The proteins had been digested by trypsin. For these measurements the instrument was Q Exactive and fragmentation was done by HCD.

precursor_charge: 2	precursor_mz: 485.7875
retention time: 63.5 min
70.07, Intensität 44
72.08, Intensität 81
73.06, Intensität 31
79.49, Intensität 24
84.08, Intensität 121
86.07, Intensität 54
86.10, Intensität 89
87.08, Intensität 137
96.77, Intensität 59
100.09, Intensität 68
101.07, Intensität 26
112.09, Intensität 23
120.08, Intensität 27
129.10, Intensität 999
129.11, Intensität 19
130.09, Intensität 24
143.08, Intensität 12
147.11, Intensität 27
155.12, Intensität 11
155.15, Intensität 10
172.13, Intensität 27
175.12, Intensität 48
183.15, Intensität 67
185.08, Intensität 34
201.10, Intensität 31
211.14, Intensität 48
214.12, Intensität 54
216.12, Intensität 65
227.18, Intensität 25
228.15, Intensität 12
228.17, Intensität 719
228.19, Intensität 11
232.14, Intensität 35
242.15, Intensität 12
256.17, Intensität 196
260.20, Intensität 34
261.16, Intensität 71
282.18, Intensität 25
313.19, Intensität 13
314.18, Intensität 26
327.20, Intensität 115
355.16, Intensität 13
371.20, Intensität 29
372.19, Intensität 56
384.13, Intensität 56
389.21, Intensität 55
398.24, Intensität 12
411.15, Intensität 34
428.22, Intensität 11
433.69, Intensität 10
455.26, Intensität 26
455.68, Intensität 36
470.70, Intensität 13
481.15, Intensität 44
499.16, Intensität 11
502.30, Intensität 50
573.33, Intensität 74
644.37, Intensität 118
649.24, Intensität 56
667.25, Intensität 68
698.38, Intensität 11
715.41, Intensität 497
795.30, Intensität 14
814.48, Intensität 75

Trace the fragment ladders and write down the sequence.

Precursor: m/z 485.7875; charge: 2+; neutral mass: 969.560 Da.

Here is the y series, read from the C-terminus and starting from water plus a proton (19.018):
y1 147.11: +128.09 = K
y2 261.16: +114.05 = N
y3 389.21: +128.05 = Q
y4 502.30: +113.09 = L/I
y5 573.33: +71.03 = A
y6 644.37: +71.04 = A
y7 715.41: +71.04 = A
y8 814.48: +99.07 = V
From the final y ion to the whole peptide (MH+): 156.09 = V with the terminal +57.02

b ions read from the N-terminal end; the starting point is a proton (1.007):
b2 256.17: +255.16 = a mass that would fit R + V
b3 327.20: +71.03 = A
b4 398.24: +71.04 = A

The match is the peptide [Carbamidomethyl]-VVAAALQNK. Its calculated mass is 969.561 Da. Note that the steps do not separate L from I.

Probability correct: 0.85
Fragment ions: V immonium = 72.08; K-NH3 immonium = 84.08; L/I immonium = 86.10; Q immonium = 101.07; a1 = 129.10; y1-NH3 = 130.09; internal AA = 143.08; y1 = 147.11; internal AAA = 214.12; a2 = 228.17; internal LQ = 242.15; b2 = 256.17; y2 = 261.16; internal ALQ = 313.19; b3 = 327.20; y3-H2O = 371.20; y3-NH3 = 372.19; y3 = 389.21; b4 = 398.24; y4 = 502.30; y5 = 573.33; y6 = 644.37; y7-NH3 = 698.38; y7 = 715.41; y8 = 814.48